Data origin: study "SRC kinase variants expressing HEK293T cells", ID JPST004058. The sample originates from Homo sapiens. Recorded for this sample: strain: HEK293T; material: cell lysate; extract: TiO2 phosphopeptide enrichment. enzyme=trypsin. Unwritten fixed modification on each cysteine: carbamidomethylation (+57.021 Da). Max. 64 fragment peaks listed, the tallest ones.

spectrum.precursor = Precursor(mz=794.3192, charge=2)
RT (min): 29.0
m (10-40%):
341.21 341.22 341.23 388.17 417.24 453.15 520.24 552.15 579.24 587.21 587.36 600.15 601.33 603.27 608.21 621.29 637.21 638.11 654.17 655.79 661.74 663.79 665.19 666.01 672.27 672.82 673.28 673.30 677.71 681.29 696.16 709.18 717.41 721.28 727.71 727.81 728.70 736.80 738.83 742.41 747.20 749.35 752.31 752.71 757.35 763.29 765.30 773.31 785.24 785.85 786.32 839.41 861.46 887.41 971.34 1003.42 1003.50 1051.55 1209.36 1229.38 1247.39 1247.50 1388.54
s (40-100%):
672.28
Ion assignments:
m/z 341.22: y3
m/z 587.36: y5
m/z 672.28: y11++
m/z 727.81: y12-H2O++
m/z 736.80: y12++
m/z 887.41: y7
m/z 1229.38: b10-H2O
m/z 1247.39: b10
Peptide: DEPEDDGY(ph)FVPPK
Reliability: 90%
Mass error: +3.8 ppm; Bond coverage: 5 of 12; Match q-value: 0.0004; Protein: DNA topoisomerase 1 (TOP1, P11387); Species: Homo sapiens; Observed mass: 1586.624 Da